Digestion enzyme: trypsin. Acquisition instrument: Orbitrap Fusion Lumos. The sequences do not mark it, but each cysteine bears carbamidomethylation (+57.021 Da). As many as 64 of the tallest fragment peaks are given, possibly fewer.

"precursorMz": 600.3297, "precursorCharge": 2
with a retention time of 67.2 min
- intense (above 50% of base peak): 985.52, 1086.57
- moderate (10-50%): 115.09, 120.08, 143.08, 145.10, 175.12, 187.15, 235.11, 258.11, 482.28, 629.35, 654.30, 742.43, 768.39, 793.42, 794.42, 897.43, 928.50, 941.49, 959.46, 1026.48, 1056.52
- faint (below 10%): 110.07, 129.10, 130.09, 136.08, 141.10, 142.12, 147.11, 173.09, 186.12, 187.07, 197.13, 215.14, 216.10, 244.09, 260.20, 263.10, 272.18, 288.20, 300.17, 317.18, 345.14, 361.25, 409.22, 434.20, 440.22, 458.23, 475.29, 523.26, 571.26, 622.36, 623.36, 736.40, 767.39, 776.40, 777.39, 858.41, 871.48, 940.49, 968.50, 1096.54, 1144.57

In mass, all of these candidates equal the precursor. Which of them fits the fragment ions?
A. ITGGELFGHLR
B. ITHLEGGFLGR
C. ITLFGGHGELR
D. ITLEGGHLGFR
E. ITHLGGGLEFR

Candidate A. The b and y ion matches total 11 for A, 5 for B, 6 for C, 5 for D and 4 for E.

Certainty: high
Ion assignments: y(9) = 985.52 | y(10) = 1086.57 | y(5) = 629.35 | y(6) = 742.43 | y(4) = 482.28 | y(8) = 928.50 | a(2) = 187.15 | imm. F = 120.08 | y(1) = 175.12 | b(2) = 215.14 | y(7) = 871.48 | int TGGE = 345.14 | int TGG = 216.10 | b(5) = 458.23 | int GGE = 244.09 | b(2)-H2O = 197.13 | y(2) = 288.20 | b(5)-H2O = 440.22 | int GE = 187.07 | y(9)-NH3 = 968.50 | imm. H = 110.07